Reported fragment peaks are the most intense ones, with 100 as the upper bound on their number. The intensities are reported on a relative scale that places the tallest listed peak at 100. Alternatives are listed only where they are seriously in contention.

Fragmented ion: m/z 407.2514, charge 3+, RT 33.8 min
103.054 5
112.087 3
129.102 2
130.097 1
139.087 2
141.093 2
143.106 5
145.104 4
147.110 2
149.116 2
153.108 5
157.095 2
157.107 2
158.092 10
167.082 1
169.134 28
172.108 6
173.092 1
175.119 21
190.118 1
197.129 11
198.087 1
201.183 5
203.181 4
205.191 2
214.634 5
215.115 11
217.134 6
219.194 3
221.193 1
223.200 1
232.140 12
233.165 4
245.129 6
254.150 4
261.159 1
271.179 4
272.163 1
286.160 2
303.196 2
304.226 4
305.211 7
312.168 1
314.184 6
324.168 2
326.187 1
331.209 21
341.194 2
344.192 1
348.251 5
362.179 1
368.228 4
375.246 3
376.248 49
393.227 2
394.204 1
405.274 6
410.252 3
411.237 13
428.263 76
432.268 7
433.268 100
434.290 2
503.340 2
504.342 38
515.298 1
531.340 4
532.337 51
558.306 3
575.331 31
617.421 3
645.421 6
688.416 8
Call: [iTRAQ8plex]-AGVIFPVGR
Confidence in the match: 0.99
Alternatives: none in contention
Formula: C50[13C]7H94N15[15N]O13 | Intensity explained: 84% | Bond coverage: 8 of 8 | Observed mass: 1218.732 Da
Labelled peaks: 175.119 y1 +R, 232.140 y2 +G, 331.209 y3 +V, 428.263 y4 +P, 214.634 y4²⁺, 575.331 y5 +F, 688.416 y6 +I, 376.248 b1 +[iTRAQ8plex]-A, 433.268 b2 +G, 532.337 b3 +V, 645.421 b4 +I, 157.107 y1-H2O, 158.092 y1-NH3, 215.115 y2-NH3, 314.184 y3-NH3, 410.252 y4-H2O, 411.237 y4-NH3, 558.306 y5-NH3, 348.251 a1, 405.274 a2, 504.342 a3, 129.102 GV-CO internal, 157.095 GV internal, 169.134 PV-CO internal, 197.129 PV internal, 217.134 FP-CO internal, 233.165 IF-CO internal, 245.129 FP internal, 254.150 PVG internal, 261.159 IF internal, 112.087 imm(R-NH3), 305.211 intact tag

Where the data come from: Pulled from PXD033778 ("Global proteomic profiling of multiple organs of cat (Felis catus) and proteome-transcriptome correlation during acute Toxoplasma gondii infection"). organism=Felis catus. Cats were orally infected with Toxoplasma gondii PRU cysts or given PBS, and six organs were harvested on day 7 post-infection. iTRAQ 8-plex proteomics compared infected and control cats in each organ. Recorded for this sample: time: 7 days post-infection. Protease used: trypsin. The instrument in this experiment was TripleTOF 5600.